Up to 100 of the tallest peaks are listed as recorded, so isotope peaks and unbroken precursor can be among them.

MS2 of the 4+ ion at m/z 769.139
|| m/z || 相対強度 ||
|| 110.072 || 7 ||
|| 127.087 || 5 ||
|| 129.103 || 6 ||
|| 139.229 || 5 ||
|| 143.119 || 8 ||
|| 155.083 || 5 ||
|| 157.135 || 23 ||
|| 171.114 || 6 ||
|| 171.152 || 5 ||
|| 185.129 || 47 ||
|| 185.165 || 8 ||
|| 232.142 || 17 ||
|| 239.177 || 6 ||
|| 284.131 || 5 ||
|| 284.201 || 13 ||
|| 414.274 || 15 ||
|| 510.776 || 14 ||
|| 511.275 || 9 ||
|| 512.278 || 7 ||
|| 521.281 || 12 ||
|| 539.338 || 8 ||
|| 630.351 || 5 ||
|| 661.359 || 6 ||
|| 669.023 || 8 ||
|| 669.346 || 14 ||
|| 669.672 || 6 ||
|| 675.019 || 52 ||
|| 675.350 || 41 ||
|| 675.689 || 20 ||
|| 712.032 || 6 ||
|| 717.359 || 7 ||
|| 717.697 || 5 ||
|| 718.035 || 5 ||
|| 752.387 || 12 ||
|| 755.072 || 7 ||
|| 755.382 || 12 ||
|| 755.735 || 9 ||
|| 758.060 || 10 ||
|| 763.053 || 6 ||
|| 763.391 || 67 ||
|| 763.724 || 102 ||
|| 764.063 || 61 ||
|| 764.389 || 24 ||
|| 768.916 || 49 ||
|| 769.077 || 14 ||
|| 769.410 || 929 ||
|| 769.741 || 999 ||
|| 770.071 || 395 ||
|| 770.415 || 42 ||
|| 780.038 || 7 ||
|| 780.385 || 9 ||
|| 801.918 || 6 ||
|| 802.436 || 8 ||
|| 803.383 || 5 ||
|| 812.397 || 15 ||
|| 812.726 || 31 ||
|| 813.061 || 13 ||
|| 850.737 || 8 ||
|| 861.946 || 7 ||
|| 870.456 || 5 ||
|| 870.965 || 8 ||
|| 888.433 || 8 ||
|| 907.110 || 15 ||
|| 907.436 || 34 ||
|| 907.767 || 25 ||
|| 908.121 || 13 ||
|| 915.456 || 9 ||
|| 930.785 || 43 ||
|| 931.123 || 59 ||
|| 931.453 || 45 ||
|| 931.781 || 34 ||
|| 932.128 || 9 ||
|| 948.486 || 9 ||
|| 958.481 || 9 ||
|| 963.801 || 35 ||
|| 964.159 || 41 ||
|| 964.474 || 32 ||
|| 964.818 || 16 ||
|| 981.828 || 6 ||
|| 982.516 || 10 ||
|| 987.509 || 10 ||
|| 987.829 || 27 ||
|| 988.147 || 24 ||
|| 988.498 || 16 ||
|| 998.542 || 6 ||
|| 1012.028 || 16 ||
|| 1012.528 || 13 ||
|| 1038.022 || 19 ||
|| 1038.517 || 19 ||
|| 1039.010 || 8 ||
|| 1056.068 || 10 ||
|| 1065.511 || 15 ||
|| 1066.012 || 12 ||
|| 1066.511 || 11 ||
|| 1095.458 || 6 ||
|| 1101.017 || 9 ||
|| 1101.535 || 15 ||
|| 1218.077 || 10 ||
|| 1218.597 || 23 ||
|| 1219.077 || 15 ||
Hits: {"IAVAGLNPHAGEDGMFGDEDERHIKPAVK": "probable, 90%"}
Modifications: none
Chemical formula: C133H209N39O43S
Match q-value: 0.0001
Precursor neutral mass: 3072.527 Da
Residues the ladder does not order: I1-A2, G5-N7, G11-M15, F16-D18, E19-D20, E21-K25, P26-K29
Peaks accounted for:
- 110.072: imm H
- 129.103: y1-H2O
- 157.135: a2
- 185.129: b2
- 284.201: b3
- 414.274: y4
- 539.338: y9^2
- 661.359: y11^2
- 717.359: b15^2
- 780.038: y21^3
- 812.397: y22^3
- 812.726: y22^3 M+1
- 813.061: y22^3 M+2
- 907.110: y25^3
- 907.436: y25^3 M+1
- 907.767: y25^3 M+2
- 930.785: y26^3
- 931.123: y26^3 M+1
- 931.453: y26^3 M+2
- 931.781: y26^3 M+3
- 963.801: y27^3
- 1065.511: y19^2
- 1066.012: y19^2 M+1
- 1066.511: y19^2 M+2
- 1101.017: y20^2
- 1218.077: y22^2

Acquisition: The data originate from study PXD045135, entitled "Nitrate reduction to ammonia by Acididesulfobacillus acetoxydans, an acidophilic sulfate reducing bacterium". The origin of the sample is Acididesulfobacillus acetoxydans. Sample conditions: strain: DSM 29876; material: cells; medium: anoxic basal medium with glycerol and yeast extract; time: mid-exponential phase; treatment: sulfate as electron acceptor (20 mM sulfate). enzyme=trypsin. Instrument used: Orbitrap Exploris 480. Fragmentation used: HCD.